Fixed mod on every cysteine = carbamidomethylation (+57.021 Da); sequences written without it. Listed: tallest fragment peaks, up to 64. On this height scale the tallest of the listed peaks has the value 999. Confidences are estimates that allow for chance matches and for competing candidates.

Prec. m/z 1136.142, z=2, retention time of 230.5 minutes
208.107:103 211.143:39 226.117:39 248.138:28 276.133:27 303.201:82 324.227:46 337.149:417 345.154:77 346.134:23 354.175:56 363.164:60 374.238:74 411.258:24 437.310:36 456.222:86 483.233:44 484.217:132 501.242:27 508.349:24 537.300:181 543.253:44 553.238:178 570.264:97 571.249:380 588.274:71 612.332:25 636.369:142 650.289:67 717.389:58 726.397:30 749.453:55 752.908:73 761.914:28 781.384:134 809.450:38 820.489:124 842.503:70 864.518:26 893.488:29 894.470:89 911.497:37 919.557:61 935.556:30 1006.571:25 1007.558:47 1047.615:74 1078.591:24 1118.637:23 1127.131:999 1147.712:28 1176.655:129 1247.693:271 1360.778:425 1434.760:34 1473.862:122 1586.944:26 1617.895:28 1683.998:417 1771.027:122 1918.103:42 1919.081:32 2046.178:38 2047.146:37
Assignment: QPQFSPLILAEQVAIVYAGVK, confident
Elemental formula: C107H171N25O29
Monoisotopic mass: 2270.2675 Da
Intensity explained: 87%
Backbone bonds with an ion: 17 of 20
Order not shown by the fragments: Q1-P2, G19-K21
Marked peaks: b2-H2O at 208.11, internal PL at 211.14, b2 at 226.12, internal QF-CO at 248.14, internal QF at 276.13, y3 at 303.20, internal PLI at 324.23, b3-NH3 at 337.15, internal QFS-H2O at 345.15, b3 at 354.18, internal QFS at 363.16, y4 at 374.24, internal SPLI at 411.26, internal PLIL at 437.31, b4-H2O at 483.23, b4-NH3 at 484.22, b4 at 501.24, internal PLILA at 508.35, y5 at 537.30, b5-H2O at 570.26, b5-NH3 at 571.25, b5 at 588.27, y6 at 636.37, y7 at 749.45, b7-NH3 at 781.38, y8 at 820.49, y16 2+ at 842.50, b8-H2O at 893.49, b8-NH3 at 894.47, b8 at 911.50, y9 at 919.56, b9-H2O at 1006.57, b9-NH3 at 1007.56, y10 at 1047.62, b10-NH3 at 1078.59, precursor-H2O 2+ at 1127.13, y11 at 1176.66, y12 at 1247.69, y13 at 1360.78, b13-NH3 at 1434.76, y14 at 1473.86, y15 at 1586.94, b15-H2O at 1617.90, y16 at 1684.00, y17 at 1771.03, y18 at 1918.10

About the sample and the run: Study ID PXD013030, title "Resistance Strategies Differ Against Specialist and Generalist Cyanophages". Cleavage enzyme: trypsin. Which instrument and fragmentation? Q Exactive and HCD.